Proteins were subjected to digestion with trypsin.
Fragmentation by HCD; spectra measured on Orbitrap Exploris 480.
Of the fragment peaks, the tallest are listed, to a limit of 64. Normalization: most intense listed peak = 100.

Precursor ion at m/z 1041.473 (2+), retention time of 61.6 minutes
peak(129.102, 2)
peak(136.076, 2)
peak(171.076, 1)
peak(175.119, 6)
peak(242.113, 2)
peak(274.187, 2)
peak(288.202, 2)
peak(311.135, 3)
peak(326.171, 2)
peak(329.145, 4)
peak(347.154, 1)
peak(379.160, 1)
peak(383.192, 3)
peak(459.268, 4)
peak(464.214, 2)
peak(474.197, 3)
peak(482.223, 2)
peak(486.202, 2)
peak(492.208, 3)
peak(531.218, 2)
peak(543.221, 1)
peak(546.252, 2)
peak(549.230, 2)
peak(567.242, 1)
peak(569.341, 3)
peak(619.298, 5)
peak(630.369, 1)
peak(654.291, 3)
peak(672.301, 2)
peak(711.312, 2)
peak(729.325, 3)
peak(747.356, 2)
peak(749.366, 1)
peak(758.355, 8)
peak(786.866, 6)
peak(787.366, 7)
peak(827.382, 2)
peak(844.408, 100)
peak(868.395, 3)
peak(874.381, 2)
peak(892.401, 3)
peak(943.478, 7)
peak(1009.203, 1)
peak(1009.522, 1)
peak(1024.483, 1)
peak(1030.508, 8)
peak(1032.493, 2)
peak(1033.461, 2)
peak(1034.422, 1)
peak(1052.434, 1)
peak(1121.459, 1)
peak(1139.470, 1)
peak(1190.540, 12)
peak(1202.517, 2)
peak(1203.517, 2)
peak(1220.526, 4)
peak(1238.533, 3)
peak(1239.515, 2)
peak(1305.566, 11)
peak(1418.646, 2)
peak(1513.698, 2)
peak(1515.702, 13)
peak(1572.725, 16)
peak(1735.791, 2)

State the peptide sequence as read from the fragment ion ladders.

The precursor's neutral mass is 2080.931 Da, given m/z 1041.473 and charge 2+.

The y ions, taken from the C-terminus, build up from water plus a proton (19.018):
y1 175.119: +156.101 = R
y2 274.187: +99.068 = V
y4 459.268: +185.081 = a gap that fits A + N, or G + Q (order open)
y5 619.298: +160.030 = C(+57.02)
y6 747.356: +128.058 = Q
y7 844.408: +97.052 = P
y8 943.478: +99.070 = V
y9 1030.508: +87.030 = S
y10 1190.540: +160.032 = C(+57.02)
y11 1305.566: +115.026 = D
y12 1418.646: +113.080 = L/I
y13 1515.702: +97.056 = P
y14 1572.725: +57.023 = G
y15 1735.791: +163.066 = Y
Final y -> MH+: 346.15 = an unassigned stretch

b series (read from the N-terminus; start 1.007, a proton):
b? 347.154: +346.147 = an unassigned stretch
b? 567.242: +220.088 = a gap that fits G + Y (order open)
b? 892.401: +325.159 = an unassigned stretch
b? 1052.434: +160.033 = C(+57.02)
b? 1139.470: +87.036 = S
b? 1238.533: +99.063 = V

So far the sequence reads <gap 346.147>YGPLDC(cam)SVPQC(cam)<gap 185.081>VR, with masses in place of the unread parts. L is written for L/I.

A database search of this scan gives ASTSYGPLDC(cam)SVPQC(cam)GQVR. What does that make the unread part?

346.147: ASTS, 346.149 by calculation
185.081: GQ, 185.080 by calculation
Peptide mass: 2080.931 Da (calculated).

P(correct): 0.99
Ion assignments: 844.408 (y7); 1572.725 (y14); 1515.702 (y13); 1190.540 (y10); 1305.566 (y11); 758.355 (y13²⁺); 1030.508 (y9); 943.478 (y8); 787.366 (y14²⁺ isotope); 786.866 (y14²⁺); 175.119 (y1); 619.298 (y5); 329.145 (b4-H2O); 459.268 (y4); 1220.526 (b12-H2O); 383.192 (internal GPLD); 892.401 (b9); 492.208 (b5-H2O); 1238.533 (b12); 868.395 (y15²⁺); 136.076 (imm(Y)); 827.382 (y7-NH3); 326.171 (internal PLD); 1735.791 (y15); 242.113 (b3-H2O); 747.356 (y6); 274.187 (y2); 549.230 (b6-H2O); 1418.646 (y12); 486.202 (internal PLDC(cam)); 672.301 (internal PLDC(cam)SV); 347.154 (b4); 1121.459 (b11-H2O); 567.242 (b6); 1052.434 (b10); 1139.470 (b11); 1034.422 (b10-H2O)